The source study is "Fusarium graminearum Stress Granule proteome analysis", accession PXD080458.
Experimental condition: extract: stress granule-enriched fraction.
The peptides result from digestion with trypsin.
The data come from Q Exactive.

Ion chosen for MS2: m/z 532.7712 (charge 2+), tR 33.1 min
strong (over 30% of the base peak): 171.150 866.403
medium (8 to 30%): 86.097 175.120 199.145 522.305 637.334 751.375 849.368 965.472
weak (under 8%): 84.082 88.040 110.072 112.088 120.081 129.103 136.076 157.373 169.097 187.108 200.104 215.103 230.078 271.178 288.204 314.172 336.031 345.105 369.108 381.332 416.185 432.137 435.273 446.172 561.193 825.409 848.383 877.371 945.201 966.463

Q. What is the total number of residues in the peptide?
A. 9 residues.

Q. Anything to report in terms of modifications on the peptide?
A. Negative.

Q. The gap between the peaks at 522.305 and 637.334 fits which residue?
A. Peak-to-peak difference 115.029; matches aspartate (D), residue mass 115.027.

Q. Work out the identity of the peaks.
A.
| m/z | ion |
|---|---|
| 86.10 | Imm-L/I |
| 88.04 | Imm-D |
| 112.09 | Imm-R-NH3 |
| 120.08 | Imm-F |
| 171.15 | a2 |
| 175.12 | y1 |
| 187.11 | int(VD-CO) |
| 199.15 | b2 |
| 215.10 | int(VD) |
| 230.08 | int(DN) |
| 271.18 | y2-NH3 |
| 288.20 | y2 |
| 314.17 | b3 |
| 345.11 | int(DND) |
| 432.14 | int(DNDS) |
| 435.27 | y3 |
| 522.31 | y4 |
| 637.33 | y5 |
| 751.38 | y6 |
| 866.40 | y7 |
| 965.47 | y8 |

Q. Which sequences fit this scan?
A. VVDNDSFLR
Estimated confidence: confident, 99%
Next best: none found

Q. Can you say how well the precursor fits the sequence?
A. From the calculated m/z, 532.7722, an error of -1.9 ppm follows.

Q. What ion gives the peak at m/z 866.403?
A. Ion: y7. m/z: 866.403. Corresponds to the last 7 residues (DNDSFLR), charge 1+.

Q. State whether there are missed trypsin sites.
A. Missed sites: 0.

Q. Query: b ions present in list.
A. b2 and b3.